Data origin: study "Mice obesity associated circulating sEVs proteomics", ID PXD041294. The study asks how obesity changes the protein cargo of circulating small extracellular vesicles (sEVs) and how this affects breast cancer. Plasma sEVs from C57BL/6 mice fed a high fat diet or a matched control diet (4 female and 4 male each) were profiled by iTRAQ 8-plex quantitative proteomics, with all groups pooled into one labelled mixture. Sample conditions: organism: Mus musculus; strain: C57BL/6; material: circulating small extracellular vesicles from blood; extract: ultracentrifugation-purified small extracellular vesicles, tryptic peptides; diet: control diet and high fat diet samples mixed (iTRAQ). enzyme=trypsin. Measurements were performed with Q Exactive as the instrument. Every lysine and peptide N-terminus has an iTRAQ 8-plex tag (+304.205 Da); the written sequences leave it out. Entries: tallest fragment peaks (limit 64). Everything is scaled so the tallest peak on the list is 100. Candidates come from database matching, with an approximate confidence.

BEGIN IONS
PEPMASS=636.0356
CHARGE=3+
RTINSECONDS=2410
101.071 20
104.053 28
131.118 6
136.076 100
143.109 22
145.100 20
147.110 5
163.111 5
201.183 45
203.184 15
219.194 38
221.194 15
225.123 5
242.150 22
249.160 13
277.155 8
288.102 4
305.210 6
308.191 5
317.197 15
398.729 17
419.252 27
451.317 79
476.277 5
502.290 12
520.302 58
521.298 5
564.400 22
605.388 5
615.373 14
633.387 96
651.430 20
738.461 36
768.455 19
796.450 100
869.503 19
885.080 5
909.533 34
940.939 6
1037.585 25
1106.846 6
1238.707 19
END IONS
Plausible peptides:
#1 NTLYLQMSSLK, probability 99%
Modifications: only the fixed ones; Formula: C71[13C]14H144N20[15N]2O24S; Theoretical neutral mass: 1905.0855 Da; Explained intensity: 74%; Backbone bonds with an ion: 10 of 10; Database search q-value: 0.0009; Measured neutral mass: 1905.085 Da
Explained peaks:
- 451.317: y1+ +K
- 564.400: y2+ +L
- 651.430: y3+ +S
- 738.461: y4+ +S
- 869.503: y5+ +M
- 419.252: b1+ +N
- 520.302: b2+ +T
- 633.387: b3+ +L
- 796.450: b4+ +Y
- 909.533: b5+ +L
- 1037.585: b6+ +Q
- 502.290: b2-H2O+
- 615.373: b3-H2O+
- 605.388: a3+
- 768.455: a4+
- 242.150: internal LQ
- 249.160: internal LY-CO
- 277.155: internal LY
- 101.071: Q immonium
- 104.053: M immonium
- 136.076: Y immonium
- 305.210: cleaved tag